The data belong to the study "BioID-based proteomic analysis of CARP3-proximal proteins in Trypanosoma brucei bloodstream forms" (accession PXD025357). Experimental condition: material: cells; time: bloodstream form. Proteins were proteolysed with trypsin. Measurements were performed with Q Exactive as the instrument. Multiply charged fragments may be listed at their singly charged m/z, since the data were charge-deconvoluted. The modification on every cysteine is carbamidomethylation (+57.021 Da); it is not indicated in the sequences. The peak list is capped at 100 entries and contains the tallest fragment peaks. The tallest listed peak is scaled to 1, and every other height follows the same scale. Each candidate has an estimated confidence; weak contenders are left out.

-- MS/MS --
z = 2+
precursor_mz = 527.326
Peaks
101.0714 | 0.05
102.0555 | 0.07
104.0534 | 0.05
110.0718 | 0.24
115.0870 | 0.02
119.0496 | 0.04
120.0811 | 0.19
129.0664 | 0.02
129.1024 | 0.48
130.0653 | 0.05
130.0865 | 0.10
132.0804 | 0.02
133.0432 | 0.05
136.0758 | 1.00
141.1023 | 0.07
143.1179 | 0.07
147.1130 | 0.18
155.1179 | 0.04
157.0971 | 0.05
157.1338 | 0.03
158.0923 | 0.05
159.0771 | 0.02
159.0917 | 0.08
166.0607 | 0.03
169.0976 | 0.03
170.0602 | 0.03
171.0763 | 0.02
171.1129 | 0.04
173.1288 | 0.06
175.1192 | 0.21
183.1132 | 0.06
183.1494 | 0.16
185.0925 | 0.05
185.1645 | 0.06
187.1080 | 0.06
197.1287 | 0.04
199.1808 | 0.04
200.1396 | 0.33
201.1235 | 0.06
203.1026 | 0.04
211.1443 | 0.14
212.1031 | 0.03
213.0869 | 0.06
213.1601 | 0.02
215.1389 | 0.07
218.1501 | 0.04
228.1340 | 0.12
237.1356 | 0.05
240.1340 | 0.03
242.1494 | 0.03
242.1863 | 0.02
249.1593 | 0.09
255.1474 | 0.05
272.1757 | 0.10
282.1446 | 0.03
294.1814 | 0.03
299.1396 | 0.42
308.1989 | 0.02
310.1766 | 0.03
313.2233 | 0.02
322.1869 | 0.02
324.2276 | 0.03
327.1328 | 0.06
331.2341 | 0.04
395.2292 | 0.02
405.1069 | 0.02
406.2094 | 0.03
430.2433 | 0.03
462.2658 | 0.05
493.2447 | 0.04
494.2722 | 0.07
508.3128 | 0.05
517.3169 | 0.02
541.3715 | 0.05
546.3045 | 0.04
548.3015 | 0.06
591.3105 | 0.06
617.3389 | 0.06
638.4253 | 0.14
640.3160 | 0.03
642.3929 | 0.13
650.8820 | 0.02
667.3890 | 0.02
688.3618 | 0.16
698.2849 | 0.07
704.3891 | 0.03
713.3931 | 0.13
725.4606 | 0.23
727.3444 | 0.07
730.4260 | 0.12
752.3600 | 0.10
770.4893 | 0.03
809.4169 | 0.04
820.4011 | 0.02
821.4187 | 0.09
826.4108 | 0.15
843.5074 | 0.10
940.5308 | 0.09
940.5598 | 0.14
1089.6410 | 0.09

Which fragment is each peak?
  110.0718 Imm-H
  129.1024 y1-H2O+
  130.0865 y1-NH3+
  136.0758 Imm-Y
  147.1130 y1+
  183.1494 a2+
  211.1443 b2+
  310.1766 y2+
  322.1869 LAH internal
  324.2276 b3+
  546.3045 y4+
  617.3389 y5+
  713.3931 y6-NH3+
  730.4260 y6+
  843.5074 y7+
  940.5598 y8+

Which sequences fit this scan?
LPLLAHVYK
Confidence in the match: 99%

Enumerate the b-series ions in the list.
b2 and b3.